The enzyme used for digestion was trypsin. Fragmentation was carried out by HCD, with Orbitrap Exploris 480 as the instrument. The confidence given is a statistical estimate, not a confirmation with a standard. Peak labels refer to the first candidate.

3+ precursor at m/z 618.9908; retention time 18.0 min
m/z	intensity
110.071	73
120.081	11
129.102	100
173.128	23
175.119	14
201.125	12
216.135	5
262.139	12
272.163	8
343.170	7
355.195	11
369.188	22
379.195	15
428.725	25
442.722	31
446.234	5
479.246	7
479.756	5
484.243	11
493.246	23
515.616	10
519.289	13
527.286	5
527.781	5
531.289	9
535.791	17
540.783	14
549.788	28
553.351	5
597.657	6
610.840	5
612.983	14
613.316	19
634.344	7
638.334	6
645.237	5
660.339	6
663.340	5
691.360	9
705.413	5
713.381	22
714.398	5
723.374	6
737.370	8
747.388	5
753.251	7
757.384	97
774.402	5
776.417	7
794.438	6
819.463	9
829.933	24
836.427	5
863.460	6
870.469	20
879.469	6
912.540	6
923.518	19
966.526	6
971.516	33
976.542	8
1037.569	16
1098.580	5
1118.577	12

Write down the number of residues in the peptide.
15 residues.

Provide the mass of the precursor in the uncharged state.
M = (m/z − 1.00728) × 3 = 1853.951 Da.

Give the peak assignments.
175.119: y_1 +R; 531.289: y_4 +QVE; 757.384: y_6 +PE; 379.195: y_6²⁺; 870.469: y_7 +L; 971.516: y_8 +T; 1118.577: y_9 +F; 343.170: b_3 +RAD; 737.370: b_6 +KEH; 369.188: b_6²⁺; 442.722: b_7²⁺ +F; 493.246: b_8²⁺ +T; 549.788: b_9²⁺ +L; 484.243: b_8-H2O²⁺; 540.783: b_9-H2O²⁺; 612.983: p-H2O³⁺; 613.316: p-NH3³⁺; 110.071: imm H; 120.081: imm F

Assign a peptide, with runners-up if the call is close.
RADKEHFTLPEQVER
Confidence in the match: 90%
Likely interfering peptide: TVAFKASSALKD (2+, m/z 619.34): 201.125: b_2; 262.139: y_2; 272.163: b_3; 691.360: y_7; 819.463: y_8; 863.460: b_9; 966.526: y_9; 976.542: b_10; 1037.569: y_10